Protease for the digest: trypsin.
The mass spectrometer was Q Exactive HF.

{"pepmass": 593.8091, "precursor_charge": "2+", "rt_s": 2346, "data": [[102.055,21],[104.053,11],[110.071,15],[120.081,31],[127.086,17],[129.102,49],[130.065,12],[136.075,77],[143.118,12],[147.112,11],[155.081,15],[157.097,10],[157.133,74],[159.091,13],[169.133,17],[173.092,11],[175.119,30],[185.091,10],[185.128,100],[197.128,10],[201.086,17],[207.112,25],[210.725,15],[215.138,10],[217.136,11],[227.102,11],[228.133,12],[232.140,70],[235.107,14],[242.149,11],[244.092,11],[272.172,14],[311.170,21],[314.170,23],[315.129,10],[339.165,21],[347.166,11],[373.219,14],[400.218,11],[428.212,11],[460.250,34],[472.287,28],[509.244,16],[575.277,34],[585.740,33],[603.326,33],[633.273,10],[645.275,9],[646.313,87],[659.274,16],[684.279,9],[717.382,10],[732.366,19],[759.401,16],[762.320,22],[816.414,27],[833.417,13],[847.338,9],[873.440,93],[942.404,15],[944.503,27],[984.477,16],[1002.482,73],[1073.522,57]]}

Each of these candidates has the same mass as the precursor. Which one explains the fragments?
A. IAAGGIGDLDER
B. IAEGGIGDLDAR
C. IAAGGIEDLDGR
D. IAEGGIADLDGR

IAEGGIADLDGR (D). In terms of matched b and y ions, the counts are 4 for A, 10 for B, 8 for C and 14 for D.

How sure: high
Fragment ions: b2 (185.128); y9 (873.440); y6 (646.313); a2 (157.133); y10 (1002.482); y2 (232.140); y11 (1073.522); y5 (575.277); y4 (460.250); y1 (175.119); y8 (816.414); b3 (314.170); immonium E (102.055); internal AE (201.086); y10-H2O (984.477); y7 (759.401); internal GGI (228.133); b5 (428.212); internal EGG (244.092); internal AE-CO (173.092); a5 (400.218); internal GIA (242.149); y3 (347.166); internal AEGG (315.129)